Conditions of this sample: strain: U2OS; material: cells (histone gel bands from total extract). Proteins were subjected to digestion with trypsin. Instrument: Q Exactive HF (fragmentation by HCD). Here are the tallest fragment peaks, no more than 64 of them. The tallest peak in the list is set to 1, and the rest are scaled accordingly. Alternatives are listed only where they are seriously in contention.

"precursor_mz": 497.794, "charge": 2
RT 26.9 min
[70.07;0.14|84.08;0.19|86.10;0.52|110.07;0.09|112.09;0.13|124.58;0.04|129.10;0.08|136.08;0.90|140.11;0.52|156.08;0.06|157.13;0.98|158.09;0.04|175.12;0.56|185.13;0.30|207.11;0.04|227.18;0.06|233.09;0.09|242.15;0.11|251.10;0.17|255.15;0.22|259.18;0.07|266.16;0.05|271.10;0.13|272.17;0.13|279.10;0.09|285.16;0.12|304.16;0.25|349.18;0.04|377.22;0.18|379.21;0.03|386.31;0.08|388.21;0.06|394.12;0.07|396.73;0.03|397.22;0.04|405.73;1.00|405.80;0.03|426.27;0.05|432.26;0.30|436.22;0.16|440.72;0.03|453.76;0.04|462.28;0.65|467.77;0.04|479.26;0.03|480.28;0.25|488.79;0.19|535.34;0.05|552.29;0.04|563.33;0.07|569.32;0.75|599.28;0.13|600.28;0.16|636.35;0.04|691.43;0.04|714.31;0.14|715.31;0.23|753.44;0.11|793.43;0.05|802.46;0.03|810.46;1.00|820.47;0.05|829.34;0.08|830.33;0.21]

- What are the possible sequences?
  1. ALGK[+56.0262]HKER, 0.90

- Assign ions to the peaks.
  - imm. K-NH3, 84.08
- imm. L/I, 86.10
- imm. H, 110.07
- imm. R-NH3, 112.09
- a2, 157.13
- y1-NH3, 158.09
- y1, 175.12
- b2, 185.13
- b3, 242.15
- HK internal, 266.16
- y4++, 285.16
- y2, 304.16
- y5++, 377.22
- GK[+56.0262]H internal, 379.21
- y6-H2O++, 396.73
- y6-NH3++, 397.22
- y6++, 405.73
- b4, 426.27
- y3, 432.26
- y7-NH3++, 453.76
- y7++, 462.28
- parent-H2O++, 488.79
- a5, 535.34
- y4-NH3, 552.29
- b5, 563.33
- y4, 569.32
- b6, 691.43
- y5, 753.44
- y6-NH3, 793.43
- b7-H2O, 802.46
- y6, 810.46
- b7, 820.47